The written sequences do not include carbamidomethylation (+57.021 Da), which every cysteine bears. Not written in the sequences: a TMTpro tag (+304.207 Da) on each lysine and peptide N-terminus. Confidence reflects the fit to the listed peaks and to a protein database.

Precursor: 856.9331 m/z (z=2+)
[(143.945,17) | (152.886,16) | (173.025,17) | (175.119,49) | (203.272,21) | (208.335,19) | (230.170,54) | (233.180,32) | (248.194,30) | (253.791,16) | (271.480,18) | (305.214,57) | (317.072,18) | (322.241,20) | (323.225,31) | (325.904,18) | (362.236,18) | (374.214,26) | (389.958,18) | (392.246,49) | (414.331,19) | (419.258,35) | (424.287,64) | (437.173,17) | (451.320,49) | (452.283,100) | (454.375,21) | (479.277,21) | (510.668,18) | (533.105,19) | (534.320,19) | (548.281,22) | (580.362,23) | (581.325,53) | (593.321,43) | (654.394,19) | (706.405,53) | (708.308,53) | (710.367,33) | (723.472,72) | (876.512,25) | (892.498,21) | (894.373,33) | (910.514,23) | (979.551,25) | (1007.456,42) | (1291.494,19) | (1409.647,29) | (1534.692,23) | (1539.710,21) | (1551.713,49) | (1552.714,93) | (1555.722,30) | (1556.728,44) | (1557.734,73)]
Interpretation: SSNLLGECSSAQR, probability 0.99
Molecular formula: C62[13C]7H118N20[15N]2O26S
Monoisotopic mass: 1711.8484 Da
Organism: Rattus norvegicus
Neutral mass: 1711.852 Da
Residues the ladder does not order: A11-Q12
What each peak is: 175.119 y(1), 374.214 y(3), 548.281 y(5), 708.308 y(6), 894.373 y(8), 1007.456 y(9), 392.246 b(1), 479.277 b(2), 593.321 b(3), 706.405 b(4), 876.512 b(6), 305.214 cleaved tag

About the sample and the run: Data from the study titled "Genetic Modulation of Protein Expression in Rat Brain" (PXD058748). Organism of origin: Rattus norvegicus. Digestion enzyme: trypsin. The peptide ions were fragmented by HCD; the mass spectrometer was Orbitrap Fusion.